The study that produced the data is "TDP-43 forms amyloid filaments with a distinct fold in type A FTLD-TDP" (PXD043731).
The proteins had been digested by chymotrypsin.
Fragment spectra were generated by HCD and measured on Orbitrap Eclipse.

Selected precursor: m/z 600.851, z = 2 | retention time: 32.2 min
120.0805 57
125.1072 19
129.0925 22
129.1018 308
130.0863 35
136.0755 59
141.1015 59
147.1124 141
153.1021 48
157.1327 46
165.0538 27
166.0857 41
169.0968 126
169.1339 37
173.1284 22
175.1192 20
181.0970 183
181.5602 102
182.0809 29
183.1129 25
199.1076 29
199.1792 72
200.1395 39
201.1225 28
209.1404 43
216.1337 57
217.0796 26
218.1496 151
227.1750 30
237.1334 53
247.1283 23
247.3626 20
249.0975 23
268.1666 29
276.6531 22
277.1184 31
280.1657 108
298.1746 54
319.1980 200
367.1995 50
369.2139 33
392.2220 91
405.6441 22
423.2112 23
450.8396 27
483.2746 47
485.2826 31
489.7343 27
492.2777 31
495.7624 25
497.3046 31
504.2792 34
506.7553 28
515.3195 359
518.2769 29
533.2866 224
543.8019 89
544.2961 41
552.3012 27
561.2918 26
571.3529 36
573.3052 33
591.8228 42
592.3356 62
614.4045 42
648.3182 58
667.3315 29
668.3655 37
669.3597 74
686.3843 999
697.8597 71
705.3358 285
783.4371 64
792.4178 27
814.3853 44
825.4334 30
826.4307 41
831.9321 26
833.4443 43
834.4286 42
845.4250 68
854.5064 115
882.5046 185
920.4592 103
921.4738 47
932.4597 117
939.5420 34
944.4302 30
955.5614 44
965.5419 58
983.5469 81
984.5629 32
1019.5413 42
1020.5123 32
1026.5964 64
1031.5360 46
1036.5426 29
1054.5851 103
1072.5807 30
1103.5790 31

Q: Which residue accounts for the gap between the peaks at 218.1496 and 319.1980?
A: They sit 101.0484 apart, and that matches threonine (T) (residue mass 101.0477).

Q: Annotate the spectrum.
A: 147.1124 is y1 +K, 218.1496 is y2 +A, 319.1980 is y3 +T, 515.3195 is y5 +PV, 571.3529 is b5, 686.3843 is b6 +D, 783.4371 is b7 +P, 392.2220 is b7^2, 882.5046 is b8 +V, 983.5469 is b9 +T, 492.2777 is b9^2, 1054.5851 is b10 +A, 129.1018 is y1-H2O, 130.0863 is y1-NH3, 200.1395 is y2-H2O, 201.1225 is y2-NH3, 497.3046 is y5-H2O, 1026.5964 is y10-H2O, 668.3655 is b6-H2O, 669.3597 is b6-NH3, 965.5419 is b9-H2O, 483.2746 is b9-H2O^2, 854.5064 is a8, 955.5614 is a9, 592.3356 is precursor-NH3^2, 199.1792 is internal LL-CO, 217.0796 is internal TD, 227.1750 is internal LL, 280.1657 is internal PVT-H2O, 298.1746 is internal PVT, 369.2139 is internal PVTA

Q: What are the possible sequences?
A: RLLSTDPVTAK, probability 0.99

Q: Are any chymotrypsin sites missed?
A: Number missed: 2, directly after L2 and L3.

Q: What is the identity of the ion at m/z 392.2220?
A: Assignment for m/z 392.2220: b7^2, i.e. the first 7 residues (RLLSTDP), charge 2+.

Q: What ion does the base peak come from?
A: mz=686.3843; ion=b6; description=the first 6 residues (RLLSTD), charge 1+